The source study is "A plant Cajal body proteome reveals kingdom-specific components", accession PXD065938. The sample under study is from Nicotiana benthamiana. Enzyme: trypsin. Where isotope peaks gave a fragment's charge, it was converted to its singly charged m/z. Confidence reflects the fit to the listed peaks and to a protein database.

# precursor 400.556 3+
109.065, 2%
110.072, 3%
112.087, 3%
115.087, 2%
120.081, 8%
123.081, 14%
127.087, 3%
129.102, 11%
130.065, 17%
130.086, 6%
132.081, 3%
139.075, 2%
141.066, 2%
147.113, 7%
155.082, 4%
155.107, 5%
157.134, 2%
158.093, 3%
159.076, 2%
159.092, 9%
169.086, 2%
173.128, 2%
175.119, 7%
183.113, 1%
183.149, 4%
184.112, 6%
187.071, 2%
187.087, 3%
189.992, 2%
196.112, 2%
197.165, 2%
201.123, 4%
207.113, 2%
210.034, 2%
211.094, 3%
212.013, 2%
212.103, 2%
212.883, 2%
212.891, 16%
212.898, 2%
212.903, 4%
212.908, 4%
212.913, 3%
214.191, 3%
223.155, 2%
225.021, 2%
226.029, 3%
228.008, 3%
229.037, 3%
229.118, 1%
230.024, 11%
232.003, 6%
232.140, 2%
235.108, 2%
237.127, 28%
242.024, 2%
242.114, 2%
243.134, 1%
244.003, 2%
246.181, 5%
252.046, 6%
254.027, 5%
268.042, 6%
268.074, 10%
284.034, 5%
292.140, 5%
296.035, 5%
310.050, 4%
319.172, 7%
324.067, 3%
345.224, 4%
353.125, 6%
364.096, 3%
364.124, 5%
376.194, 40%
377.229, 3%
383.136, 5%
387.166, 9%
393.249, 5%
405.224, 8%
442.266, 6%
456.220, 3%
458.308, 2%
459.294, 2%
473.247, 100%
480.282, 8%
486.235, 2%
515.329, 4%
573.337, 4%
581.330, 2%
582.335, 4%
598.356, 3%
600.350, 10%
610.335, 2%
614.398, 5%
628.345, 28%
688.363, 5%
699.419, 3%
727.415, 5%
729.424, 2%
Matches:
- KIEAWVPGSGR, probability 99%
Modified residues: none
Theoretical neutral mass: 1198.6459 Da
Matched intensity: 46%
Bond coverage: 7 of 10
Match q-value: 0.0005
Precursor neutral mass: 1198.646 Da
Residues whose order the peaks leave open: K1-A4
Fragment matches: 175.119 [y1], 232.140 [y2], 319.172 [y3], 376.194 [y4], 473.247 [y5], 237.127 [y5++], 442.266 [b4], 628.345 [b5], 727.415 [b6], 158.093 [y1-NH3], 456.220 [y5-NH3], 610.335 [b5-H2O], 214.191 [a2], 600.350 [a5], 699.419 [a6], 127.087 [internal-PG-CO], 155.082 [internal-PG], 242.114 [internal-PGS], 243.134 [internal-IE], 387.166 [internal-EAW], 486.235 [internal-EAWV], 112.087 [imm(R-NH3)], 159.092 [imm(W)]